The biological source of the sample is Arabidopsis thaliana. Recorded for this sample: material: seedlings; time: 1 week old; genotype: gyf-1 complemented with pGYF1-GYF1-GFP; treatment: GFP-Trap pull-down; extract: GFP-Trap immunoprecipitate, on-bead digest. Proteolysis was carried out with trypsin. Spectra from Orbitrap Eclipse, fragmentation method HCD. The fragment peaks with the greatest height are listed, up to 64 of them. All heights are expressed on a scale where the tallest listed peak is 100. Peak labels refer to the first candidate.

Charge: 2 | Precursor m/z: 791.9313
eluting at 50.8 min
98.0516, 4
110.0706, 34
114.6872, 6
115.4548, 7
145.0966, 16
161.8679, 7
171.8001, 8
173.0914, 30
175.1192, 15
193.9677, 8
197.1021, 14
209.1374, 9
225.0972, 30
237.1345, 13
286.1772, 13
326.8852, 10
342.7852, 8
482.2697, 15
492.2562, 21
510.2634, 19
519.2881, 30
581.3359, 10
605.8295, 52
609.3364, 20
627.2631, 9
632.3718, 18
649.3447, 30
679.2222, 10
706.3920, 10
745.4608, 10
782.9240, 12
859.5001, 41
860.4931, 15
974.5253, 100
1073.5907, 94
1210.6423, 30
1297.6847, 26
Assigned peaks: 175.1192 [y1+], 519.2881 [y5+], 632.3718 [y6+], 745.4608 [y7+], 859.5001 [y8+], 974.5253 [y9+], 1073.5907 [y10+], 1210.6423 [y11+], 605.8295 [y11++], 1297.6847 [y12+], 649.3447 [y12++], 173.0914 [b2+], 286.1772 [b3+], 510.2634 [b5+], 609.3364 [b6+], 492.2562 [b5-H2O+], 145.0966 [a2+], 482.2697 [a5+], 581.3359 [a6+], 782.9240 [p-H2O++], 197.1021 [internal-SH-CO], 209.1374 [internal-HV-CO], 225.0972 [internal-SH], 237.1345 [internal-HV], 110.0706 [imm. H]
Candidates, best first: {"TALSHVDNLISGVTR": "99%"}
PTMs: none | Calculated mass: 1581.8475 Da | Error: +0.4 ppm | Precursor neutral mass: 1581.848 Da